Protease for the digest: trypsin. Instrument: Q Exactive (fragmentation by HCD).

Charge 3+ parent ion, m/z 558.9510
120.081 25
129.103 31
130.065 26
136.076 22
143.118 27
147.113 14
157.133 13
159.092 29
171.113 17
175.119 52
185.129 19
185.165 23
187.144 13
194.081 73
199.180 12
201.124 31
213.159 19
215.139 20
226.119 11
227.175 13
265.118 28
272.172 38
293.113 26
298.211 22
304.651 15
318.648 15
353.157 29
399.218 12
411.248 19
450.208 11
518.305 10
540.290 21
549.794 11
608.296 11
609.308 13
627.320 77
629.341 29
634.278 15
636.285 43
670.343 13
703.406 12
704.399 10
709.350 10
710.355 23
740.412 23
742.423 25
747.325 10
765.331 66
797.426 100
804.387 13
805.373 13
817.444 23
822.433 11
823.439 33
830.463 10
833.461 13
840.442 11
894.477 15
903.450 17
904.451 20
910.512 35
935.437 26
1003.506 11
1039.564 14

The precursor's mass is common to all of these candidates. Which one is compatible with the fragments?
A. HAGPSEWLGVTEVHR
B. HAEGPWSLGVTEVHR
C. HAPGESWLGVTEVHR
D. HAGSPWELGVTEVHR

Best fit: D

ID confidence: secure, 99%
Fragment ions: 159.092: imm W, 175.119: y1, 318.648: b6^2+, 353.157: b4, 399.218: y7^2+, 411.248: y3, 450.208: b5, 540.290: y4, 608.296: a6, 636.285: b6, 740.412: y6, 747.325: b7-18, 765.331: b7, 797.426: y7, 910.512: y8, 935.437: b9, 1039.564: y9